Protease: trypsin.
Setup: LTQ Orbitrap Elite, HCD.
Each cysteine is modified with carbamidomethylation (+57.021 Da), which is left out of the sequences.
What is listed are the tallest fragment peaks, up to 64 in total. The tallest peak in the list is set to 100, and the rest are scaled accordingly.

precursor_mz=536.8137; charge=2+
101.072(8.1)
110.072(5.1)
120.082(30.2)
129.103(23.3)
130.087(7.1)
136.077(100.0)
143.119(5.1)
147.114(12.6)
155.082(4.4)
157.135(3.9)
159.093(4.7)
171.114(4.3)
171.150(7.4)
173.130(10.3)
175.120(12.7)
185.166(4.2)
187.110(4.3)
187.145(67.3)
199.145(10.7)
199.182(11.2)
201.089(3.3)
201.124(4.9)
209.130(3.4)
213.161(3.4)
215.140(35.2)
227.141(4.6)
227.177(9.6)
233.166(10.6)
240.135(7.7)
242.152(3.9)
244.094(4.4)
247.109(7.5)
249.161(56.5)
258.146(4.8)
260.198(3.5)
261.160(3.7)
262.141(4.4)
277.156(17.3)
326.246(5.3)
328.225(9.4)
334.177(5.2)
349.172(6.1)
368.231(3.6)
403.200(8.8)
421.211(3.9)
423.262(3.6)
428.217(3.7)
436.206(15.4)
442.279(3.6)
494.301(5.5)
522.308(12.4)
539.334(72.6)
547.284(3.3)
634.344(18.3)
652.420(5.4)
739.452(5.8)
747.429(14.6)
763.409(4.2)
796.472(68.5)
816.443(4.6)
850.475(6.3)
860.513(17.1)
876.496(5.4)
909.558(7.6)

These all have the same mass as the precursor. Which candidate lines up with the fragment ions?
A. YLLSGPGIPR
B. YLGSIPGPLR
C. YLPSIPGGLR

B (YLGSIPGPLR).

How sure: very strong, 99%
Peak labels: 136.077 = immonium Y, 539.334 = y5, 796.472 = y8, 249.161 = a2, 277.156 = b2, 175.120 = y1, 522.308 = y5-NH3, 173.130 = int. SI-CO, 403.200 = b4-H2O, 240.135 = int. LGS-H2O, 909.558 = y9, 739.452 = y7, 652.420 = y6, 334.177 = b3, 143.119 = int. LG-CO, 201.124 = int. SI, 258.146 = int. LGS, 155.082 = int. PG, 171.114 = int. LG, 421.211 = b4, 442.279 = y4, 368.231 = y3-NH3